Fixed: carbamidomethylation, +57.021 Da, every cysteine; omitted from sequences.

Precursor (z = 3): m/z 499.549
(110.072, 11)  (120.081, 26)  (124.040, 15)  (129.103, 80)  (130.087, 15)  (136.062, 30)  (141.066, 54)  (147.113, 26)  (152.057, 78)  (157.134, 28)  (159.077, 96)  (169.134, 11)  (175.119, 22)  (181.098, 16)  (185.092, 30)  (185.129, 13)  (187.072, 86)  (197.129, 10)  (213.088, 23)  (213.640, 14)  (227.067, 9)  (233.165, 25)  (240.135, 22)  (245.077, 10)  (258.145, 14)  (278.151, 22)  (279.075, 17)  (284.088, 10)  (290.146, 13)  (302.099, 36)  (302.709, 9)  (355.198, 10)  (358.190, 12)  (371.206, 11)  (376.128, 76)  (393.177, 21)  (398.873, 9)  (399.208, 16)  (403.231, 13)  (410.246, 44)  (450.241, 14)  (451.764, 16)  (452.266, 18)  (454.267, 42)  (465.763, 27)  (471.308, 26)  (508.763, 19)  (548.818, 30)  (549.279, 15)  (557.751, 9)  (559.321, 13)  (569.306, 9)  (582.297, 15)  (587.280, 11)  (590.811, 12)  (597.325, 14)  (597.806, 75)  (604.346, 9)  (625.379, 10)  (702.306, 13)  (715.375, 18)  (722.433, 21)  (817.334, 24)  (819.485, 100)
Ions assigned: 175.119 -> y1; 240.135 -> b2-H2O; 258.145 -> b2; 290.146 -> y2; 355.198 -> b3; 403.231 -> y3; 454.267 -> b4; 587.280 -> y5-H3PO4; 702.306 -> y6-H3PO4; 817.334 -> y7-H3PO4
Putative IDs:
1) KEPVQDDS[Phospho]DLDR (confidence 90%)
PTMs: phosphorylation on S8
Elemental formula: C57H94N17O28P
Intensity explained: 11%
Source protein: Cytoplasmic dynein 1 intermediate chain 1 (DYNC1I1, O14576)
Position in protein: 43-54
Precursor neutral mass: 1495.625 Da
Residues whose order the peaks leave open: K1-E2, Q5-D9

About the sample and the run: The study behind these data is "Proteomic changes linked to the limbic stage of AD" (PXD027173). organism=Homo sapiens. For digestion, trypsin was used. Spectra were recorded on Q Exactive HF using HCD fragmentation.